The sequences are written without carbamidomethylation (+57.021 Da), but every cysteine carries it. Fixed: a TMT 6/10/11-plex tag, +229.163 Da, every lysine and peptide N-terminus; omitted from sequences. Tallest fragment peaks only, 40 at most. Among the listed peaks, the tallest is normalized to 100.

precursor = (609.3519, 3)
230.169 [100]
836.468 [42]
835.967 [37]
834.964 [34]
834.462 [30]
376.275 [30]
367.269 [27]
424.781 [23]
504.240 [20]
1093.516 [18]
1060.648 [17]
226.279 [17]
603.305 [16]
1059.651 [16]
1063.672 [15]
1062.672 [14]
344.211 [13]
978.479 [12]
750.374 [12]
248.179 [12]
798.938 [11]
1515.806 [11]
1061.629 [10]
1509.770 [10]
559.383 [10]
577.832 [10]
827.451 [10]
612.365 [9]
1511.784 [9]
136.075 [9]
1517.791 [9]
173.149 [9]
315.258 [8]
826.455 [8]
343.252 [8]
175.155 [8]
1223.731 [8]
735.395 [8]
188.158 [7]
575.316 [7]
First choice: NCVFLDDKK 0.99
Elemental formula: C73[13C]12H139N16[15N]3O22S
Intensity explained: 48%
Protein match: Histone-lysine N-methyltransferase 2A (KMT2A, Q03164)
Position in protein: 1963-1971
Species: Homo sapiens
Precursor neutral mass: 1825.034 Da
Stretches of unproven order: L5-D6
Labelled peaks:
230.169 [100] [intact tag]
836.468 [42] [unassigned]
835.967 [37] [unassigned]
834.964 [34] [unassigned]
834.462 [30] [unassigned]
376.275 [30] [y(1)]
367.269 [27] [y(2)++]
424.781 [23] [y(3)++]
504.240 [20] [b(2)]
1093.516 [18] [b(7)]
1060.648 [17] [y(5)-NH3 isotope]
226.279 [17] [unassigned]
603.305 [16] [b(3)]
1059.651 [16] [y(5)-NH3]
1063.672 [15] [unassigned]
1062.672 [14] [unassigned]
344.211 [13] [b(1)]
978.479 [12] [b(6)]
750.374 [12] [b(4)]
248.179 [12] [unassigned]
798.938 [11] [unassigned]
1515.806 [11] [unassigned]
1061.629 [10] [unassigned]
1509.770 [10] [unassigned]
559.383 [10] [unassigned]
577.832 [10] [unassigned]
827.451 [10] [unassigned]
612.365 [9] [y(6)++]
1511.784 [9] [unassigned]
136.075 [9] [unassigned]
1517.791 [9] [unassigned]
173.149 [9] [unassigned]
315.258 [8] [unassigned]
826.455 [8] [unassigned]
343.252 [8] [unassigned]
175.155 [8] [unassigned]
1223.731 [8] [y(6)]
735.395 [8] [unassigned]
188.158 [7] [unassigned]
575.316 [7] [a(3)]

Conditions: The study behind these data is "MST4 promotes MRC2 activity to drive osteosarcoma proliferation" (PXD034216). The biological material was derived from Homo sapiens. The proteins were cleaved with trypsin. Acquired on Orbitrap Fusion with HCD.